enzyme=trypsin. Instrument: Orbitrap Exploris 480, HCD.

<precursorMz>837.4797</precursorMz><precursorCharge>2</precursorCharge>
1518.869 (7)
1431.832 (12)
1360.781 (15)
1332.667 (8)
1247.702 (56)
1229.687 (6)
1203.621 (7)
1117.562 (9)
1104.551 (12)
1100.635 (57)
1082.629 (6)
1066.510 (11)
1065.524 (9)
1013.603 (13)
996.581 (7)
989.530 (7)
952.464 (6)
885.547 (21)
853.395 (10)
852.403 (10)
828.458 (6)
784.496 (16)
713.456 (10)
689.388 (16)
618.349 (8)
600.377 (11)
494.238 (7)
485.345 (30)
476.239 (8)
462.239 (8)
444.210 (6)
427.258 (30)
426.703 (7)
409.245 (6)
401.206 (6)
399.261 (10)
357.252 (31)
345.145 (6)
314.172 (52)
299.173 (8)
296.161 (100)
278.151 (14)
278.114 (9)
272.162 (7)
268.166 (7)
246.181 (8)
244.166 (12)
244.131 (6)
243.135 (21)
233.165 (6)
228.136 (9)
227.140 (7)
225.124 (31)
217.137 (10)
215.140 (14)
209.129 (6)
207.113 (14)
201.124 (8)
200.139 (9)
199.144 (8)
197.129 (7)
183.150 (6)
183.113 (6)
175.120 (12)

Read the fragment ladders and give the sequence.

Charge 2+ and m/z 837.4797 put the neutral mass of the precursor at 1672.945 Da.

y-ion ladder, read starting at the C-terminus, from H2O plus a proton (19.018):
y 357.252: +338.234 = residues not identified by this step
y 485.345: +128.093 = K
y 600.377: +115.032 = D
y 713.456: +113.079 = L/I
y 784.496: +71.040 = A
y 885.547: +101.051 = T
y 1013.603: +128.056 = Q
y 1100.635: +87.032 = S
y 1247.702: +147.067 = F
y 1360.781: +113.079 = L/I
y 1431.832: +71.051 = A
y 1518.869: +87.037 = S
The last y ion falls 155.08 short of MH+, which corresponds to L/I with the terminal +42.01

b series, N-terminal residue first, counted from a proton (1.007):
b2 243.135: +242.128 = a gap that may be E + L/I, or K + N (this step gives no order)
b3 314.172: +71.037 = A
b4 427.258: +113.086 = L/I

So far the sequence reads (ac)-LSALFSQTALDK(338.234 Da), with masses in place of the unread parts. I and L are not distinguished.

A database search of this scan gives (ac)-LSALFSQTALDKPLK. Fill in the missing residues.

Gap 338.234 -> PLK (338.232)
Its calculated mass is 1672.940 Da, and the precursor gives 1672.945.

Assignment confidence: 85%
Peak annotations: 357.252 (y3), 485.345 (y4), 600.377 (y5), 713.456 (y6), 784.496 (y7), 885.547 (y8), 1013.603 (y9), 1100.635 (y10), 1247.702 (y11), 1360.781 (y12), 1431.832 (y13), 1518.869 (y14), 243.135 (b2), 314.172 (b3), 427.258 (b4), 996.581 (y9-NH3), 1082.629 (y10-H2O), 1229.687 (y11-H2O), 225.124 (b2-H2O), 296.161 (b3-H2O), 409.245 (b4-H2O), 215.140 (a2), 399.261 (a4), 244.131 (DK internal), 272.162 (SAL internal), 401.206 (TALD internal)